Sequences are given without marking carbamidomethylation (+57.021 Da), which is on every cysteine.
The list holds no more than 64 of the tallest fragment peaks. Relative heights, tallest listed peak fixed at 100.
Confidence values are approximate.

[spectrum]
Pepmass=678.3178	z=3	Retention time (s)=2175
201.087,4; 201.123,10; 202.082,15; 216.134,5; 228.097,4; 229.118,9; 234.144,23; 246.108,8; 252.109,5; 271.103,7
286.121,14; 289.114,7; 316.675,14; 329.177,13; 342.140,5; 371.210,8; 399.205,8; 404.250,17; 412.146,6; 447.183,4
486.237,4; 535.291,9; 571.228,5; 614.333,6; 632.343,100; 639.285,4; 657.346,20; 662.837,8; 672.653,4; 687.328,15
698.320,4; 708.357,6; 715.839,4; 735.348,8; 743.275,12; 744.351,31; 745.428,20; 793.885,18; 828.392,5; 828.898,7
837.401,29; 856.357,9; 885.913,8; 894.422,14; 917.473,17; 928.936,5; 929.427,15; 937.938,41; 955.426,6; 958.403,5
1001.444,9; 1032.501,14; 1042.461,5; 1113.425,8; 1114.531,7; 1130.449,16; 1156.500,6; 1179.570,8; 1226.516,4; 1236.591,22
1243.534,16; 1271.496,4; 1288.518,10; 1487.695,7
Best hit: SASNSVGGHGFDGDIPMGLSK (0.99)
Molecular formula: C85H133N25O31S
Backbone bonds with an ion: 16 of 20
Organism: Chaetomium thermophilum
Assigned peaks:
y2	234.144
y4	404.250
y5	535.291
y6	632.343
y6 2+	316.675
y7	745.428
y9	917.473
y10	1032.501
y11	1179.570
y12	1236.591
y13 2+	687.328
y14 2+	715.839
y15	1487.695
y15 2+	744.351
y16 2+	793.885
y17 2+	837.401
y18 2+	894.422
y19 2+	937.938
b3	246.108
b5	447.183
b11	1001.444
b14	1288.518
y2-H2O	216.134
y6-H2O	614.333
y15-H2O 2+	735.348
y17-H2O 2+	828.392
y18-NH3 2+	885.913
y19-H2O 2+	928.936
y19-NH3 2+	929.427
b3-H2O	228.097
b4-H2O	342.140
b14-NH3	1271.496
internal LS	201.123
internal SN	202.082
internal DI	229.118
internal GGH	252.109
internal SNS-H2O	271.103
internal PMG	286.121
internal SNS	289.114
internal IPMG	399.205
internal PMGLS	486.237
y17-H2O 2+ isotope	828.898

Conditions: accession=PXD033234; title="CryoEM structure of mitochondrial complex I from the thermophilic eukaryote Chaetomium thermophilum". The sample was sourced from Thermochaetoides thermophila. The sample: material: purified mitochondrial complex I. Peptides were produced with trypsin as the protease. Acquisition: HCD on Orbitrap Fusion Lumos.